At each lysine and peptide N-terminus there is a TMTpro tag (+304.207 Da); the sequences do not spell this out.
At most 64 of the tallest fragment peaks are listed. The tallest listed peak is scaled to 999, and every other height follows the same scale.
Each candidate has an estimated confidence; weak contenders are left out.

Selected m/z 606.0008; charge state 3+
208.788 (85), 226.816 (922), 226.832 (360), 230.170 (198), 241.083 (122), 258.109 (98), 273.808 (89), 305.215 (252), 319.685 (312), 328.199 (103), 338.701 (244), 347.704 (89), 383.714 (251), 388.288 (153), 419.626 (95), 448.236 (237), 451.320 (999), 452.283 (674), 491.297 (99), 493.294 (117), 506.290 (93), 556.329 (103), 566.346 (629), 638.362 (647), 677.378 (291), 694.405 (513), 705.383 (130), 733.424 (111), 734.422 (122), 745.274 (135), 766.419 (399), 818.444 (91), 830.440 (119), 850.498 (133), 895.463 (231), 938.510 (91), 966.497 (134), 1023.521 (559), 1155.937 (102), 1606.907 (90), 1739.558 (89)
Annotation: 258.109 (int QE), 305.215 (intact tag), 338.701 (y3-H2O(2+)), 347.704 (y3(2+)), 451.320 (y1), 452.283 (b1), 566.346 (y2), 638.362 (b2), 677.378 (y3-NH3), 694.405 (y3), 766.419 (b3), 850.498 (y5), 895.463 (b4), 938.510 (a5), 966.497 (b5), 1023.521 (b6)
Suggested sequence: FWQEAGVQDK
Match confidence: very high, 99%
Other contenders: none found
Precursor error: -0.4 ppm
Intensity explained: 58%
Bonds covered: 9 of 9
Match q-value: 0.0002
Taxon: Bdellovibrio bacteriovorus
Precursor neutral mass: 1814.981 Da

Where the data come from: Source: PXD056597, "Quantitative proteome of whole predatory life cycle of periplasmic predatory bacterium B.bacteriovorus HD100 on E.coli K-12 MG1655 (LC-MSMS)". This sample is of Bdellovibrio bacteriovorus HD100 origin. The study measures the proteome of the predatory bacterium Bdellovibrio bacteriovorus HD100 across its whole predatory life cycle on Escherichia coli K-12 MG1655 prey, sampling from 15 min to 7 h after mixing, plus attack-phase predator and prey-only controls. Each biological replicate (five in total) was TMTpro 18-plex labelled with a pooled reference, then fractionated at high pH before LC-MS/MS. Recorded for this sample: strain: HD100 and K-12 MG1655; material: cell pellet; genotype: wild type; medium: Ca/HEPES buffer. Proteins were proteolysed with trypsin. Acquired on Orbitrap Fusion Lumos.